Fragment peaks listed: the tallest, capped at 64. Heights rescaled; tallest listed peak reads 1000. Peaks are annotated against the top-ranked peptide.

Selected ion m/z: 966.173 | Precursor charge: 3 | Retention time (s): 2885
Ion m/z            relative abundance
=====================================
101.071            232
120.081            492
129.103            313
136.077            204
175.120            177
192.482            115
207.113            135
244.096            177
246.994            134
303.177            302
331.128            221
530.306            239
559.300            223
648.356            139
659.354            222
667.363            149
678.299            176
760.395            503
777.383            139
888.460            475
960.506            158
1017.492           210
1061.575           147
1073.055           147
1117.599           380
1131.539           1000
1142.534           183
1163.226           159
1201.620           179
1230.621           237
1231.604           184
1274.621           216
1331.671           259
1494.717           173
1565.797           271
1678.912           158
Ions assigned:
- y1 +R, 175.12
- y3 +GA, 303.18
- y5 +NI, 530.31
- y6 +E, 659.35
- y7 +T, 760.40
- y8 +Q, 888.46
- y9 +E, 1017.49
- y10 +N, 1131.54
- y11 +V, 1230.62
- y12 +T, 1331.67
- y13 +Y, 1494.72
- b6, 678.30
- b7 +V, 777.38
- b14, 1565.80
- b11-NH3, 1201.62
- a2, 207.11
- internal SQD, 331.13
- immonium Q, 101.07
- immonium F, 120.08
- immonium Y, 136.08
Peptide: FSQDSLVEIAKIAYTVNEQTENIGAR - 0.90
Mods: none
Chemical formula: C126H202N34O44
Explained intensity: 66%
Measured neutral mass: 2895.497 Da
Residues the ladder does not order: F1-L6, E8-A13, N22-I23, G24-A25

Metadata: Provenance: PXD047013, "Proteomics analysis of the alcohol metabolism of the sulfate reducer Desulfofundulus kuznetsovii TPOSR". Taxon: Desulfofundulus sp. TPOSR. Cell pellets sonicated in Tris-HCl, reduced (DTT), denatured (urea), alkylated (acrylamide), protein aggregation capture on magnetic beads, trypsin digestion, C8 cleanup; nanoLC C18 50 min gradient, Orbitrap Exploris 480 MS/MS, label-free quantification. Sample details: strain: TPOSR (DSM 110707); genome: GCF_011393055.1; material: cells; treatment: lactate (20 mM) as electron donor; time: mid-exponential phase. Proteolysis: trypsin. The spectra come from Orbitrap Exploris 480, and fragmentation was by HCD.